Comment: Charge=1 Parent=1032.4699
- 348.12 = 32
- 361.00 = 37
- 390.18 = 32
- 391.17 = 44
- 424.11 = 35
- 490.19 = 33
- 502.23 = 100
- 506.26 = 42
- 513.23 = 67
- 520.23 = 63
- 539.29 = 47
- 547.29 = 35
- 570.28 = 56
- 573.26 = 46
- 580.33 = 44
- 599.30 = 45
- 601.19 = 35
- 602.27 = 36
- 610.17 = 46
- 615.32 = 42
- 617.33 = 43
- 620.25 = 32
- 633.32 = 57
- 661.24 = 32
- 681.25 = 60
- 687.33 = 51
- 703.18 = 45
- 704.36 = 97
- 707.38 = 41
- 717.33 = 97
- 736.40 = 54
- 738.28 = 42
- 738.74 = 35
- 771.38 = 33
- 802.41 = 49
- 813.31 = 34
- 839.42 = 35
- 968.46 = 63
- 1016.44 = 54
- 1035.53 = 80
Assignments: y4 at 513.23; y5 at 570.28; y6 at 717.33; b5 at 520.23; b6 at 633.32; b7 at 704.36; y5-64 at 506.26; b5-18 at 502.23; b6-18 at 615.32; precursor-64 at 968.46
Candidates:
* SEVFGIAM(ox)Y - very strong, 99%
PTMs: oxidation on M8; Formula: C47H69N9O15S; Calculated monoisotopic mass: 1031.4634 Da; Precursor mass error: -0.7 ppm; Bonds covered: 5 of 8; Source protein: Polyunsaturated fatty acid 5-lipoxygenase (ALOX5, P09917); Position in protein: 376-384; Protein's organism: Homo sapiens

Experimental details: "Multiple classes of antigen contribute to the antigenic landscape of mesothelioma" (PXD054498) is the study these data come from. Sample species: Homo sapiens. Data were acquired on peptides that had not been treated with a protease. The data come from Bruker Daltonics timsTOF series.